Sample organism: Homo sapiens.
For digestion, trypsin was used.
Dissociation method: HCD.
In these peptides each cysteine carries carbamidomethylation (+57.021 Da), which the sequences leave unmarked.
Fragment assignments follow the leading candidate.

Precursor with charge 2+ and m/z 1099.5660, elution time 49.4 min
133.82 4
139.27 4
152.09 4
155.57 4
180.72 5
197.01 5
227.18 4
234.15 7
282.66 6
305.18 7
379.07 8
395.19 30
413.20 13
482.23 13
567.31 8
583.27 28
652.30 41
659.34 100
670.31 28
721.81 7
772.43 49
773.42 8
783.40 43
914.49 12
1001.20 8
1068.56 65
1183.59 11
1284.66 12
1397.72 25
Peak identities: 234.15 is y2+, 305.18 is y3+, 395.19 is b4-H2O+, 413.20 is b4+, 482.23 is b5-H2O+, 583.27 is b6-H2O+, 659.34 is y6+, 670.31 is b7-H2O+, 772.43 is y7+, 783.40 is b8-H2O+, 914.49 is b9+, 1068.56 is y10+, 1183.59 is y11+, 1284.66 is y12+, 1397.72 is y13+
First choice: [-17.0265]-QLSTSTSILTDPAQLPEQASK (90%)
Chemical formula: C94H156N24O36 | Protein match: MLX-interacting protein (MLXIP, Q9HAP2) | Position in protein: 887-907 | Precursor neutral mass: 2197.117 Da